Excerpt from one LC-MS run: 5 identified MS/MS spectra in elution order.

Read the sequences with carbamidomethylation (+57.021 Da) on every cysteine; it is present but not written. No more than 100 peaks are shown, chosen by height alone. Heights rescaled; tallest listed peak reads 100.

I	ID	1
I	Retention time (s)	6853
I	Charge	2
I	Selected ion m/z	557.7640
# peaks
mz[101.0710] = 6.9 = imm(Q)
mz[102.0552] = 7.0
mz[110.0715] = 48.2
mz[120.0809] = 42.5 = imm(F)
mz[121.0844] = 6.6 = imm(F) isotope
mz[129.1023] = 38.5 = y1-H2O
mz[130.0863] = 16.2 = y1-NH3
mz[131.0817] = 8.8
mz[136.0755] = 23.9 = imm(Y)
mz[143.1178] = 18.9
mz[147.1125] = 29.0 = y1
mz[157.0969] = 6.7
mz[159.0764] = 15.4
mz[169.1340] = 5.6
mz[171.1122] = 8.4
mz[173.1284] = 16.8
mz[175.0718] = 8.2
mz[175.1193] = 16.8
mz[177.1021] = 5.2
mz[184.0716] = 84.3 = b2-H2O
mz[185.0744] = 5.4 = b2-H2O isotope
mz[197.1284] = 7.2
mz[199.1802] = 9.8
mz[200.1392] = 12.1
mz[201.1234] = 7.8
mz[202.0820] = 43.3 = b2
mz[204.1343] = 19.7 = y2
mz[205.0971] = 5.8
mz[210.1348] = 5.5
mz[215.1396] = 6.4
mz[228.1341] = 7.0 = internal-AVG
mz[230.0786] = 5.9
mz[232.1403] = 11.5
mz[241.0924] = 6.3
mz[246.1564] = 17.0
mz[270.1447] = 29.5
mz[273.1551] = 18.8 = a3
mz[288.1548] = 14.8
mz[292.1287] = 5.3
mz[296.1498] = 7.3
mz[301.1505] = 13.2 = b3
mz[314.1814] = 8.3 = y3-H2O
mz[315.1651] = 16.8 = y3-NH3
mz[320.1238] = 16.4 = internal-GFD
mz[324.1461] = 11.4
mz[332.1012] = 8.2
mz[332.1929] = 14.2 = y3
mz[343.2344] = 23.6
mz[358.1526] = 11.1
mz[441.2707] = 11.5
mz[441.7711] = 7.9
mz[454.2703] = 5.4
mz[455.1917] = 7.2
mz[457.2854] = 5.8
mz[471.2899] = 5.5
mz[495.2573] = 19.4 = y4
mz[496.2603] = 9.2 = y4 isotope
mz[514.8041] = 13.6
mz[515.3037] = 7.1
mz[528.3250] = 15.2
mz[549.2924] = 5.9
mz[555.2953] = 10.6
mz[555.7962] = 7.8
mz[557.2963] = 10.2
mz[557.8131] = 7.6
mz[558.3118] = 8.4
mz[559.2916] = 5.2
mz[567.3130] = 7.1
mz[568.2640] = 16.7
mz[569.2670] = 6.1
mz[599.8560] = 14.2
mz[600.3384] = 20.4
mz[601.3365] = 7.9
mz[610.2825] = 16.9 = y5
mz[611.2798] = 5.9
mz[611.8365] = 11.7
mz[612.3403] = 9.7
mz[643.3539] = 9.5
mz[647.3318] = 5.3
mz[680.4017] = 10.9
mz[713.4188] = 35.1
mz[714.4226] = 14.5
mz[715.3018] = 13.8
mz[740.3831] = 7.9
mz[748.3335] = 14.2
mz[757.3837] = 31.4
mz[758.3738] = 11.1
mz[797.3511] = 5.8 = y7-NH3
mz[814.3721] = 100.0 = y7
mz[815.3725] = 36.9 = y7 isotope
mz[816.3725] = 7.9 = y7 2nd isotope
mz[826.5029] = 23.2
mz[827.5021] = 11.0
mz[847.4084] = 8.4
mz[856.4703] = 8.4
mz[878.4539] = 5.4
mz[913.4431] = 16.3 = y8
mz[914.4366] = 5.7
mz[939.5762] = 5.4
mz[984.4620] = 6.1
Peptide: (+43.01)-SAVGFDYQGK
How sure: near certain
Mods: carbamylation on the N-terminus
Source protein: Src substrate cortactin (CTTN, Q14247)
Order not shown by the fragments: S1-A2, G4-F5

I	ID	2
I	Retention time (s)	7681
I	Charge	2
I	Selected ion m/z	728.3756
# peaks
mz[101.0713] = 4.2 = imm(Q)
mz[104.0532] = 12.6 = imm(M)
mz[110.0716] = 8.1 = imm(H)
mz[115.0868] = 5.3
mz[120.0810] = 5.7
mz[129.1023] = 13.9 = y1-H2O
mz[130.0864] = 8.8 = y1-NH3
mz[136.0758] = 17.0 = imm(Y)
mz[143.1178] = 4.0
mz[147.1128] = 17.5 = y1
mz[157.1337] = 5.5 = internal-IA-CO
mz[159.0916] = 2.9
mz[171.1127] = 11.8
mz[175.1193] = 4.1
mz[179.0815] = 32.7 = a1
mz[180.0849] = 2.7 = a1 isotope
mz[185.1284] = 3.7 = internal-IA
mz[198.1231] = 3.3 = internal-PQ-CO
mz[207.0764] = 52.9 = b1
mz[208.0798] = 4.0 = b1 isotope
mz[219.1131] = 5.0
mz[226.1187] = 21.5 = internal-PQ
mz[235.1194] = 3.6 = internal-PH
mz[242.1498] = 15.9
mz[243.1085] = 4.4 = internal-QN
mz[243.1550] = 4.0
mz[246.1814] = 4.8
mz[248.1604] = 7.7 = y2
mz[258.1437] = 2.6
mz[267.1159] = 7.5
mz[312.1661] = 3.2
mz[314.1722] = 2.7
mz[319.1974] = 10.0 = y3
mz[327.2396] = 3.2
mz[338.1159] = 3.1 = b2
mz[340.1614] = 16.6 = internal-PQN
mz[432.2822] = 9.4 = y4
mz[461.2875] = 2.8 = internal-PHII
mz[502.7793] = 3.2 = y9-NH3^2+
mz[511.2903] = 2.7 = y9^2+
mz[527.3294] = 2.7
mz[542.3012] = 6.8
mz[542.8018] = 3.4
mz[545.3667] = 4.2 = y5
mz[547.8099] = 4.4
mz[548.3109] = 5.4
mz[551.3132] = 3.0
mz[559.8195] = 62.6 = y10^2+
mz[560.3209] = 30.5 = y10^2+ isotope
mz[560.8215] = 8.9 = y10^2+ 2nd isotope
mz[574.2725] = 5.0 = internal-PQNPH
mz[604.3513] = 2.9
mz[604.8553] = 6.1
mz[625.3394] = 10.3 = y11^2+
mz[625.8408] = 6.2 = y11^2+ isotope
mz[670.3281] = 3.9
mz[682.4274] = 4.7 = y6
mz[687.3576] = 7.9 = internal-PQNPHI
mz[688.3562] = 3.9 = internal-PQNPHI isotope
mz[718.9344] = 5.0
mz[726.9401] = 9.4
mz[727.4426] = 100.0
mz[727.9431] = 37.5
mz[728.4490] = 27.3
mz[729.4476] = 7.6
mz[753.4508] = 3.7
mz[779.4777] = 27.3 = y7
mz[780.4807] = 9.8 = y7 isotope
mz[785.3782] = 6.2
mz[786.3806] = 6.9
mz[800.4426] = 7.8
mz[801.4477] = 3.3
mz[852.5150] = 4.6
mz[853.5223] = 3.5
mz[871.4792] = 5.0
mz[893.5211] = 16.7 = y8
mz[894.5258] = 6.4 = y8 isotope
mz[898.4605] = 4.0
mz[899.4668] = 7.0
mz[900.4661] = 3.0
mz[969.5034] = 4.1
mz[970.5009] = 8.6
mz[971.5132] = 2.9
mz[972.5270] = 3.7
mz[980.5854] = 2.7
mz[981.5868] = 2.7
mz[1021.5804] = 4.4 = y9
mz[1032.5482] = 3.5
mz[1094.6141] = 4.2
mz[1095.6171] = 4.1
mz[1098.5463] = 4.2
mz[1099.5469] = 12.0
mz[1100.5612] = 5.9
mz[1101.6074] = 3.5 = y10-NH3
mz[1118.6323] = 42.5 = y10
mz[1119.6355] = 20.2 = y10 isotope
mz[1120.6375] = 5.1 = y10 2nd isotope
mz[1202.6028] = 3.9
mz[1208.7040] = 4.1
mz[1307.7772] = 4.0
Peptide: (+43.01)-YMPQNPHIIATK
How sure: near certain
Mods: carbamylation on the N-terminus
Source protein: Histone-binding protein RBBP7 (RBBP7, Q16576)
Order not shown by the fragments: none

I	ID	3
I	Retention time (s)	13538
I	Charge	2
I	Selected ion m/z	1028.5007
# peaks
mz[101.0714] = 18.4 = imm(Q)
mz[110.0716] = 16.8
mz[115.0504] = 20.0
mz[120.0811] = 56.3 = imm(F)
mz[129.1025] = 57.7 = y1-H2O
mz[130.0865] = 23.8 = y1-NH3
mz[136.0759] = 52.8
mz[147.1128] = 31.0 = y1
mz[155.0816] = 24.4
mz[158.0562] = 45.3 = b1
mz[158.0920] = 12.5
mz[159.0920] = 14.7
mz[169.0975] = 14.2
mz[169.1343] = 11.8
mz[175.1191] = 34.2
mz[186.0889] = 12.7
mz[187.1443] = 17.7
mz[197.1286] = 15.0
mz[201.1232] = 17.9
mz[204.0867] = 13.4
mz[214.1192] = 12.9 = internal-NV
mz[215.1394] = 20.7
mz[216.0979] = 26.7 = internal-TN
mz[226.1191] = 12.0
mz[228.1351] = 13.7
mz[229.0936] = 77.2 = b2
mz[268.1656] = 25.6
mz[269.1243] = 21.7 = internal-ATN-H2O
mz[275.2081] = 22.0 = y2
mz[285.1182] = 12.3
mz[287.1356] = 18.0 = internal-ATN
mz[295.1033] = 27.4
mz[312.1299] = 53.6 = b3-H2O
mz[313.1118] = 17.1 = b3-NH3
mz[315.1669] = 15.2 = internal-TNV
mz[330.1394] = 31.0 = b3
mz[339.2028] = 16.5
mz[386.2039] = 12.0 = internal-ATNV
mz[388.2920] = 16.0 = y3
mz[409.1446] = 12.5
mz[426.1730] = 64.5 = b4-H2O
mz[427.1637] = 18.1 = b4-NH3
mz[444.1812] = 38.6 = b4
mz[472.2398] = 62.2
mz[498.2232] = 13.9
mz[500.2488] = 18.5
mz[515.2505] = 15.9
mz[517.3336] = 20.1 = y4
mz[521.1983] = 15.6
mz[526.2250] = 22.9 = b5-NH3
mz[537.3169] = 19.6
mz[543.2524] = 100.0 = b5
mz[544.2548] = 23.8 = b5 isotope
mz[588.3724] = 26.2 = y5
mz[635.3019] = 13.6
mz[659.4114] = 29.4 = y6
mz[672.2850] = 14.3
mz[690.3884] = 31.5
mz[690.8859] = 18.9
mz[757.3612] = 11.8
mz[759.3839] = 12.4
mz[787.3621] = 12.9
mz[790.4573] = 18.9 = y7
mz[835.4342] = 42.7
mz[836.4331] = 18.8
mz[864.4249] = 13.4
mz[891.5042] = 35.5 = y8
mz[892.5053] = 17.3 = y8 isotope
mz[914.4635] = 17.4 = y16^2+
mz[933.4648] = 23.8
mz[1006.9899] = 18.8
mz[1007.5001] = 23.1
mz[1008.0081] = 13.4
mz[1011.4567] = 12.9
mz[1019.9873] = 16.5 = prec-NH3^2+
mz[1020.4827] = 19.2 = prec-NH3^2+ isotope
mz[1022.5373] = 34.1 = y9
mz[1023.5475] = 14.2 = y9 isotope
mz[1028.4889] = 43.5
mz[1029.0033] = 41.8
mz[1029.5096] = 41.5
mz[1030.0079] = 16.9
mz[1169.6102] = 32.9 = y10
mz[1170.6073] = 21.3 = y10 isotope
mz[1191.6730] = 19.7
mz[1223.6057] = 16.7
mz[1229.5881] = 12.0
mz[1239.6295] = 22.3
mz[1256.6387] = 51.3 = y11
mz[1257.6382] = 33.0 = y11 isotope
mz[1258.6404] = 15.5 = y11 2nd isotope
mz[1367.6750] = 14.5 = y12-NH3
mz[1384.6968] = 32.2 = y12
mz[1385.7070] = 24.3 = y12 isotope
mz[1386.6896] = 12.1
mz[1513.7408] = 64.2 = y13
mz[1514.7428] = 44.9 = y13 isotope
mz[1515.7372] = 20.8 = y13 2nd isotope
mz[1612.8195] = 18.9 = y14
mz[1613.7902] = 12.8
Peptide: (+43.01)-NATNVEQSFMTMAAEIKK
How sure: near certain
Mods: carbamylation on the N-terminus
Source protein: Ras-related protein Rab-1A (RAB1A, P62820)
Order not shown by the fragments: none

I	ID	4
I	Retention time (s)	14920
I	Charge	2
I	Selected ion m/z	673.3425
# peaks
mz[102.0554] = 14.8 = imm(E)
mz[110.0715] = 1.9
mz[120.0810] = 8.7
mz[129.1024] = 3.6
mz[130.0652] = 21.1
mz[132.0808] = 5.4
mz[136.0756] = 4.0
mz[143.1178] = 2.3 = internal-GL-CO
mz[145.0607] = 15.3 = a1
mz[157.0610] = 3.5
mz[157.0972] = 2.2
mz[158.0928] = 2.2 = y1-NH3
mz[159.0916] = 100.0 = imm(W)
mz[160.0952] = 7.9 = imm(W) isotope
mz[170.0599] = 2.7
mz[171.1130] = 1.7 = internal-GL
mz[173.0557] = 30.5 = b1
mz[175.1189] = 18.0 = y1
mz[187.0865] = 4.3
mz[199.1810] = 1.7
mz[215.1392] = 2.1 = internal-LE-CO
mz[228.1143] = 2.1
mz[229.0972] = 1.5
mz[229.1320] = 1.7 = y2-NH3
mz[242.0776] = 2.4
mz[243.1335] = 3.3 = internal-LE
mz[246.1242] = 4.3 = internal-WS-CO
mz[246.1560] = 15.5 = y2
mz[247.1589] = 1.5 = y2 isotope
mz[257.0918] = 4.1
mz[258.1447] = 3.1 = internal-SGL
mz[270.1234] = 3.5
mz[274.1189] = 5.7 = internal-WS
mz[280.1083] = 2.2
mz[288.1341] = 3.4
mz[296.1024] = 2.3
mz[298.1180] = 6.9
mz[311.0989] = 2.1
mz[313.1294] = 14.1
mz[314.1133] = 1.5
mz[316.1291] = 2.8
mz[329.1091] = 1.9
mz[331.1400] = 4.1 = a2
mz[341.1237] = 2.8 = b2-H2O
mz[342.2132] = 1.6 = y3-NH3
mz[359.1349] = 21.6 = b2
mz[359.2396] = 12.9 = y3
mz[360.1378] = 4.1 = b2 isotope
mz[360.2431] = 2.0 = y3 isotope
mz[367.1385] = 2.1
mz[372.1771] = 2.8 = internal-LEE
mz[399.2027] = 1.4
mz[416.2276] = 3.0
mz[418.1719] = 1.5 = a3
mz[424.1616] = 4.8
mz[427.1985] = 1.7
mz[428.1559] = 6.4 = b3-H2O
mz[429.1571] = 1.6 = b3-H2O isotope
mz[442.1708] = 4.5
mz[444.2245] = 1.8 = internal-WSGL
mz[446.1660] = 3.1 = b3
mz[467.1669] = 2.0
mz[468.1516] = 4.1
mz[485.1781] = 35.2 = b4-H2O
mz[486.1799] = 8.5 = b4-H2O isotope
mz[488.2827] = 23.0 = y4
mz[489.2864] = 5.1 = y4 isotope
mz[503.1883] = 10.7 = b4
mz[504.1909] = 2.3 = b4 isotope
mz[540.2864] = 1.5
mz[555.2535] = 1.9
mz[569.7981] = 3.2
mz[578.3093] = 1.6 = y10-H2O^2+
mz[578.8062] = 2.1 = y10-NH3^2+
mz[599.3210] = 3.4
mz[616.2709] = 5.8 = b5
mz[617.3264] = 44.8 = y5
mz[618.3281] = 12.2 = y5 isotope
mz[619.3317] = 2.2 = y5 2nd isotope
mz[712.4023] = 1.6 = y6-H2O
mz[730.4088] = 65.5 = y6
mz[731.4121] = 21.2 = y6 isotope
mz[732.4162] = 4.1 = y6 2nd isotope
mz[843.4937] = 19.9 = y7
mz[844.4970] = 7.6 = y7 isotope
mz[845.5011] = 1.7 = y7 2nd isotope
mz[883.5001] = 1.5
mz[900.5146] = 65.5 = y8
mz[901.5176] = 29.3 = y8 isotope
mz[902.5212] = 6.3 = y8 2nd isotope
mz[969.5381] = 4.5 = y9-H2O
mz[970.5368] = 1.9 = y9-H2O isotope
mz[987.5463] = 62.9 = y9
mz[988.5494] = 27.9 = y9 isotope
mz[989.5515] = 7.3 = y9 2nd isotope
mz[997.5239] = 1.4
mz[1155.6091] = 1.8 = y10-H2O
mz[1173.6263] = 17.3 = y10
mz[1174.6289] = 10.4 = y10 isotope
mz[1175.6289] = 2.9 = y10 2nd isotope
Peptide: (+43.01)-EWSGLLEELAR
How sure: near certain
Mods: carbamylation on the N-terminus
Source protein: ATP-dependent 6-phosphofructokinase, platelet type (PFKP, Q01813)
Order not shown by the fragments: none

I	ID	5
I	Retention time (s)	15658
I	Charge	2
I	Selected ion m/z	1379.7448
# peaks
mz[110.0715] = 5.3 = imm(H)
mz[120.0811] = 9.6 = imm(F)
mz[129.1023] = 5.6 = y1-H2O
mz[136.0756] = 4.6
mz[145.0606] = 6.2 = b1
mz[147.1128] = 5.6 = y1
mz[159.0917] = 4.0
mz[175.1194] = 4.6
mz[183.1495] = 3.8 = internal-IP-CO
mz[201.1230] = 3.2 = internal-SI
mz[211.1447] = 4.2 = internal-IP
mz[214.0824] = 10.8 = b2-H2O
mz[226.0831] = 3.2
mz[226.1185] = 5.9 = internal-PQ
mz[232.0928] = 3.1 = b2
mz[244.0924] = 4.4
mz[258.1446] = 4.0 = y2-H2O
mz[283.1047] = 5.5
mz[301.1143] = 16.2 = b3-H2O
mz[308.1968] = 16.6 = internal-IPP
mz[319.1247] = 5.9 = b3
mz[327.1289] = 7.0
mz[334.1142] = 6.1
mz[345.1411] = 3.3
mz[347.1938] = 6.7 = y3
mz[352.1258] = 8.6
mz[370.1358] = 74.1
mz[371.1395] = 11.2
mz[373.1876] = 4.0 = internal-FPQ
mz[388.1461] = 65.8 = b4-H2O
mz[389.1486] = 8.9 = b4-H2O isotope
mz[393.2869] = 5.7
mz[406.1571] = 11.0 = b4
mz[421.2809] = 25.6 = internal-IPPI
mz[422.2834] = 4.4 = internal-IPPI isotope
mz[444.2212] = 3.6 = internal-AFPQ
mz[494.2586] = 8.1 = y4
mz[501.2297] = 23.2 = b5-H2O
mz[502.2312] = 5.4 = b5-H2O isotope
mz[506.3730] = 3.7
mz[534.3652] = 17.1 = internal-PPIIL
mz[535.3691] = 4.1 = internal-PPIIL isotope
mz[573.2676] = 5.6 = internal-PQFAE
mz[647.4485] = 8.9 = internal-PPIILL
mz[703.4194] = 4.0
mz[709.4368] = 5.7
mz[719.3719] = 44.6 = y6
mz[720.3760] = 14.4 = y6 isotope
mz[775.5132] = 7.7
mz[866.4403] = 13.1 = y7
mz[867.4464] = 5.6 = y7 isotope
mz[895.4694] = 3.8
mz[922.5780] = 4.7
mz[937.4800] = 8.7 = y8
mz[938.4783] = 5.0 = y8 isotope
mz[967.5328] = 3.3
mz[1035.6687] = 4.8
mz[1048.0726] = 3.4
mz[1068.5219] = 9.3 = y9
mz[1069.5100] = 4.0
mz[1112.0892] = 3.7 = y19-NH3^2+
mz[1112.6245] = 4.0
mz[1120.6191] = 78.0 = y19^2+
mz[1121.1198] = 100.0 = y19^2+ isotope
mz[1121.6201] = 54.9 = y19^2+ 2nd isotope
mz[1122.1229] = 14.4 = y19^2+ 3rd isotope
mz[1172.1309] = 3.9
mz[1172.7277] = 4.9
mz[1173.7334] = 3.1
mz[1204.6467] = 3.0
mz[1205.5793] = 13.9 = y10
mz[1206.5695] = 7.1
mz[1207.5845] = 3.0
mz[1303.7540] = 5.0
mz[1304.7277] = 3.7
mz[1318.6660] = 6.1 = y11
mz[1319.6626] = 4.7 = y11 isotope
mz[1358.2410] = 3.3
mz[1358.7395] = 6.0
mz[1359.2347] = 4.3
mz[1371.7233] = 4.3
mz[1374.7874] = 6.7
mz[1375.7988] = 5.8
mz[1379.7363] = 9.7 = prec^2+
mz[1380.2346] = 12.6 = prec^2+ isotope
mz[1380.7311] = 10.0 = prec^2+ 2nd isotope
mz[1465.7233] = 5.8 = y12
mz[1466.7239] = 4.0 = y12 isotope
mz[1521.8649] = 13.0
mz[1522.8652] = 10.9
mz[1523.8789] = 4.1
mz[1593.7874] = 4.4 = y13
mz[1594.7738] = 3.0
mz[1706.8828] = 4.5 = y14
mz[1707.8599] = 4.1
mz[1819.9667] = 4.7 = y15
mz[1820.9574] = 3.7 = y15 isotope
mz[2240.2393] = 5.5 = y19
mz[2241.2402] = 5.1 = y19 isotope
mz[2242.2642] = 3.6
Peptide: (+43.01)-TSSSIPPIILLQFLHMAFPQFAEK
How sure: near certain
Mods: carbamylation on the N-terminus
Source protein: Ubiquitin carboxyl-terminal hydrolase 14 (USP14, P54578)
Order not shown by the fragments: P6-I9, P19-Q20, A22-E23

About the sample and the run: Sample organism: Homo sapiens. Sample details: material: cell line; strain: SNU119. The digesting enzyme was trypsin. Ion dissociation was performed by HCD.